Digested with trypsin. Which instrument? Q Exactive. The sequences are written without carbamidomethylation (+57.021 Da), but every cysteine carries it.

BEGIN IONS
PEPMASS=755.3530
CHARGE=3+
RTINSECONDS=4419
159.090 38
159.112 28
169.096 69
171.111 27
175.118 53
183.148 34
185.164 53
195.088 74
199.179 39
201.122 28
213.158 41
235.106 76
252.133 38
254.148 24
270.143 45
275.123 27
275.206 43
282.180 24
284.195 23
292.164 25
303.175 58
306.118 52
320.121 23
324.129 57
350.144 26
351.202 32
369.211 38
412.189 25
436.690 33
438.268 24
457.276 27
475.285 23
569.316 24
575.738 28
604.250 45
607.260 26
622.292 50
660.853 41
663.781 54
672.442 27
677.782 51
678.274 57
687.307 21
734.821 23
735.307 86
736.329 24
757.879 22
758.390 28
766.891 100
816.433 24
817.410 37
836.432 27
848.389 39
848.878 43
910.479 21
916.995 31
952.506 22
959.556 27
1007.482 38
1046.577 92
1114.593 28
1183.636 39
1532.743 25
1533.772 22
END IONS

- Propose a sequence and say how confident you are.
  1. HGEPWQHYDGFILDMYKK: confident

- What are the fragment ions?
  immonium W 159.090, b2 195.088, y2 275.206, b3-H2O 306.118, int(DGF) 320.121, b3 324.129, b7++ 436.690, y3 438.268, y4 569.316, b9++ 575.738, b10++ 604.250, b5 607.260, b11++ 677.782, b6 735.307, b14++ 848.389, y9 1114.593

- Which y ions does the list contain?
  y2, y3, y4 and y9.

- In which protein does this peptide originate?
  Putative NiFe hydrogenase large subunit (NITMOv2_1640, A0A088NAA0), residues 369 to 386.

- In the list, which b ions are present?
  b2, b3, b5, b6, b7, b9, b10, b11 and b14.